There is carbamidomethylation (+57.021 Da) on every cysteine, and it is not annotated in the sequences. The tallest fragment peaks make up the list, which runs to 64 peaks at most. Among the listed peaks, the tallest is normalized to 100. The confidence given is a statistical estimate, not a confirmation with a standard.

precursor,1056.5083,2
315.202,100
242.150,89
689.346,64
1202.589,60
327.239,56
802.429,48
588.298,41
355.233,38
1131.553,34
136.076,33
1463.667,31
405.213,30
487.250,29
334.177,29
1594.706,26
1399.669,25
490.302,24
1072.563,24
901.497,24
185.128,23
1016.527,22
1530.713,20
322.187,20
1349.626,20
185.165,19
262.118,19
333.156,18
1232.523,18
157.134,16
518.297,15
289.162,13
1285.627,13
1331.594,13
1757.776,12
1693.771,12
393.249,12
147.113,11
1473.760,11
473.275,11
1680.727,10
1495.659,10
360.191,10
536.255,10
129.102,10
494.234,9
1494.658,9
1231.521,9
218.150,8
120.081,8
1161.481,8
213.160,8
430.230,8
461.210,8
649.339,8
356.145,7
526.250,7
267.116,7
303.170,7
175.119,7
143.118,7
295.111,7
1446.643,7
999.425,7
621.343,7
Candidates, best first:
- ALGLYMNM[Oxidation]ADDVLTTGDPAK: 99%
Mods: oxidation on M8; Formula: C90H146N22O32S2; Calculated monoisotopic mass: 2110.9915 Da; Mass error: +5.0 ppm; Share of listed intensity explained: 76%; Bond coverage: 18 of 19; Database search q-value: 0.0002; Measured neutral mass: 2111.002 Da; Order not shown by the fragments: A1-L2
Fragment matches: 129.102 = y1-18 | 136.076 = Y immonium | 147.113 = y1 | 157.134 = a2 | 185.128 = b2 | 185.165 = internal VL-28 | 213.160 = internal VL | 218.150 = y2 | 242.150 = b3 | 267.116 = internal YM-28 | 295.111 = internal YM | 315.202 = y3 | 327.239 = a4 | 334.177 = internal GLY | 355.233 = b4 | 430.230 = y4 | 487.250 = y5 | 490.302 = a5 | 518.297 = b5 | 588.298 = y6 | 621.343 = a6 | 649.339 = b6 | 689.346 = y7 | 802.429 = y8 | 901.497 = y9 | 1016.527 = y10 | 1131.553 = y11 | 1202.589 = y12 | 1285.627 = y13-64 | 1349.626 = y13 | 1399.669 = y14-64 | 1446.643 = y14-17 | 1463.667 = y14 | 1530.713 = y15-64 | 1594.706 = y15 | 1693.771 = y16-64 | 1757.776 = y16

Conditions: The digestion used trypsin.